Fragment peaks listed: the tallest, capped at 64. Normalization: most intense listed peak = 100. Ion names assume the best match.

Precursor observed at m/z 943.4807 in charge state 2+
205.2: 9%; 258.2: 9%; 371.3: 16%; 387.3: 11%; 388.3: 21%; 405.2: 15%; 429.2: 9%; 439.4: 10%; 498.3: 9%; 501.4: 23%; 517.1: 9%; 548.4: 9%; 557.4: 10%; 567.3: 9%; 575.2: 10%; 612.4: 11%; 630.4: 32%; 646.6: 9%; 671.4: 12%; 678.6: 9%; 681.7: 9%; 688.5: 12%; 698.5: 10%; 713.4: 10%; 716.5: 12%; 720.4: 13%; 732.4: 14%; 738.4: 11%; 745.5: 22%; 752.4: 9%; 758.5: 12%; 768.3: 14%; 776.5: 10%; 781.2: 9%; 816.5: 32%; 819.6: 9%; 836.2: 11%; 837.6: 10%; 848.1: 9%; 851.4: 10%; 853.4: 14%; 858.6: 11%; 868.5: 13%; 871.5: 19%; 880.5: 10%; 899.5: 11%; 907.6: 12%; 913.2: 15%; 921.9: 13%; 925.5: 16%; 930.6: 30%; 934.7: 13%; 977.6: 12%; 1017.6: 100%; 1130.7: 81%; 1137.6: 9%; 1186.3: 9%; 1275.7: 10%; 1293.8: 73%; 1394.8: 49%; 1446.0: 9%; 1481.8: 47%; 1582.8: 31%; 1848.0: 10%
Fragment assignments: 205.2: b2, 371.3: y3-NH3, 387.3: b4-H2O, 388.3: y3, 405.2: b4, 501.4: y4, 612.4: y5-H2O, 630.4: y5, 738.4: b7-H2O, 745.5: y6, 816.5: y7, 930.6: y8, 934.7: precursor-H2O(2+), 1017.6: y9, 1130.7: y10, 1293.8: y11, 1394.8: y12, 1481.8: y13, 1582.8: y14
Top candidate: FGVTSTYLSNADELQIK [99%]
PTMs: none
Monoisotopic mass: 1884.9469 Da
Precursor mass error: -0.0 ppm
Explained intensity: 56%
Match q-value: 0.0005
Order taken from the database: F1-G2, Q15-K17

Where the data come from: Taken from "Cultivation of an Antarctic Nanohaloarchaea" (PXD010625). Cell pellet bead-beaten in RIPA buffer; proteins separated on 3-8% Tris-acetate gel, silver-stained, sliced by size range, reduced, alkylated, trypsin-digested in gel; nanoLC-MS/MS on Orbitrap Fusion Lumos. Conditions of this sample: run type: fraction series; organism: Candidatus Nanohaloarchaeum antarcticus with Halorubrum lacusprofundi (enrichment co-culture); material: cells (whole cell protein extract); extract: SDS-PAGE gel slice, in-gel trypsin digest; fraction: gel slice 175-315 kDa. Cleaved with trypsin. The instrument in this experiment was Orbitrap Fusion Lumos. Fragment tolerance: 0.5 m/z.